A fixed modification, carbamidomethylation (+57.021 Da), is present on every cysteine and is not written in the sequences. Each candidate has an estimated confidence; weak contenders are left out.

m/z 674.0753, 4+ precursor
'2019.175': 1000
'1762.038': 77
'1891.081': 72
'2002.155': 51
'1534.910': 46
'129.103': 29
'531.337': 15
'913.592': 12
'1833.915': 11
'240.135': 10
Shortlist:
  DSSDIGWVLELPKEEAPQNGTDHR, 60%
Neutral mass: 2692.272 Da
Assignments:
mz,ion
1833.915,y16

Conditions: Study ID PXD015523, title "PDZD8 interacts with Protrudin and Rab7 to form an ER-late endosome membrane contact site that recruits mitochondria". The analysed material came from Homo sapiens. The sample: strain: HCT116; material: cells; treatment: DSP crosslinking; extract: immunoprecipitation, on-bead tryptic digest. The peptides come from proteins digested with trypsin. MS used: Q Exactive Plus. Multiply charged fragments may be listed at their singly charged m/z, since the data were charge-deconvoluted.